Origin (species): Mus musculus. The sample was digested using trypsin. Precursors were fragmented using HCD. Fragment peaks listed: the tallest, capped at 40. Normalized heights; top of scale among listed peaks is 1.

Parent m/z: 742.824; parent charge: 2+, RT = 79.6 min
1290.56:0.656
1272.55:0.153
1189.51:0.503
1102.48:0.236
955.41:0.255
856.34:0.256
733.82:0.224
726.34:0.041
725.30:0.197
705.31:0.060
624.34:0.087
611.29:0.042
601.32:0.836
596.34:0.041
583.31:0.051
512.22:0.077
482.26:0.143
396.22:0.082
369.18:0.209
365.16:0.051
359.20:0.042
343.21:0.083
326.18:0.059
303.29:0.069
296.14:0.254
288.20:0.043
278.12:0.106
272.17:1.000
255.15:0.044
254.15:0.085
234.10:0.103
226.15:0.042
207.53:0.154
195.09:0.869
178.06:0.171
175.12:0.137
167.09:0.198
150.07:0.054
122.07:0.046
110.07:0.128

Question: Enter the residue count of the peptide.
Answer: 13 residues in total.

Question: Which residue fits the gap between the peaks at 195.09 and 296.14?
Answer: The observed gap, 101.05, agrees with the residue mass of threonine (T), 101.05.

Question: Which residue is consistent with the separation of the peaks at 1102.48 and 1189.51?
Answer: A gap of 87.03 fits serine (S), residue mass 87.03.

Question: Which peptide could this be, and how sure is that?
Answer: GHTSFVNSC(mmts)YPAR
Match probability: 98%
Next best: nothing close

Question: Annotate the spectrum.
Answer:
m/z 175.12: y1
m/z 343.21: y3
m/z 856.34: y7
m/z 955.41: y8
m/z 1102.48: y9
m/z 1189.51: y10
m/z 1290.56: y11
m/z 195.09: b2
m/z 296.14: b3
m/z 326.18: y3-NH3
m/z 1272.55: y11-H2O
m/z 705.31: y12-H2O 2+
m/z 278.12: b3-H2O
m/z 365.16: b4-H2O
m/z 512.22: b5-H2O
m/z 611.29: b6-H2O
m/z 167.09: a2
m/z 733.82: precursor-H2O 2+
m/z 110.07: imm(H)

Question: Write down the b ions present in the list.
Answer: b2 and b3.

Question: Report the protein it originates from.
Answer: U5 small nuclear ribonucleoprotein 40 kDa protein (Snrnp40, Q6PE01), residues 150 to 162.